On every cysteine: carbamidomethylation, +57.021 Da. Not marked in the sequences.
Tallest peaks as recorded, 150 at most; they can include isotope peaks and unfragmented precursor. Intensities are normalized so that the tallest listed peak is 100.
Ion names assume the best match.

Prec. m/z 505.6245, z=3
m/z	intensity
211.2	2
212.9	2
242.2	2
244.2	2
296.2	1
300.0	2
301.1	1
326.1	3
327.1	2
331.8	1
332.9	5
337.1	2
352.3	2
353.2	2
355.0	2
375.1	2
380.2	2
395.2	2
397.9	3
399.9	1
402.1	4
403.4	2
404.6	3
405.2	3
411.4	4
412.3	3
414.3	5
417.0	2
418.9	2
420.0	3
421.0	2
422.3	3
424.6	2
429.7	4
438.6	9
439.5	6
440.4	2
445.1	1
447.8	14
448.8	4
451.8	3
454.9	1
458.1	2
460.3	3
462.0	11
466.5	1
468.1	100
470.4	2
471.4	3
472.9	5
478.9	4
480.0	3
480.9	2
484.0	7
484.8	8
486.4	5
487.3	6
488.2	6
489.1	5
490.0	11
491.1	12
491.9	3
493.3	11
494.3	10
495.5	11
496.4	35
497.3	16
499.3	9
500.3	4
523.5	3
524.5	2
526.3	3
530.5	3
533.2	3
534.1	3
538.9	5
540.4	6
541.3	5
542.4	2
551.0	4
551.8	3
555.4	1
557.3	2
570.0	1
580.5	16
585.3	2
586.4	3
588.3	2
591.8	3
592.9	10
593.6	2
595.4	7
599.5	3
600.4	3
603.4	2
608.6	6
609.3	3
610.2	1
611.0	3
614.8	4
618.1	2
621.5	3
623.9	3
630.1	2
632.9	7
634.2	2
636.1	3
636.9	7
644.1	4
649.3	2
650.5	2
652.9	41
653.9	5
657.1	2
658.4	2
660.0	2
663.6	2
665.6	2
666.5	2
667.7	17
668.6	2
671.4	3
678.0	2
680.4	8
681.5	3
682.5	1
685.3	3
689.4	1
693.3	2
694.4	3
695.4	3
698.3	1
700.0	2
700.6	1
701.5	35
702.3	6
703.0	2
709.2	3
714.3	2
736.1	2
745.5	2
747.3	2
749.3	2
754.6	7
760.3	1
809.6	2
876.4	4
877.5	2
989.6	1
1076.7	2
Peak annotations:
ion	m/z
y4	414.3
y8	876.4
y8^2	438.6
y9^2 +I	495.5
y12^2 +DIS	652.9
y13^2 +P	701.5
y13^3	468.1
b3 +LPD	326.1
b5 +IS	526.3
y8+i	877.5
Best candidate: LPDISIPDHLPVAK, firm
Modifications: none
Molecular formula: C70H115N17O20
Theoretical neutral mass: 1513.8504 Da
Explained intensity: 29%
Backbone bonds with an ion: 6 of 13
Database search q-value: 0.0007
Precursor neutral mass: 1513.852 Da

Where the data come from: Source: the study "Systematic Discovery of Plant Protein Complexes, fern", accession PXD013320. The sample analysed here came from Ceratopteris richardii. Recorded for this sample: run type: fraction series; material: frond extract; extract: native extract, size exclusion chromatography. The digest was prepared with trypsin. Instrument for these spectra: Orbitrap Fusion. Fragment m/z values are accurate only to about 0.5.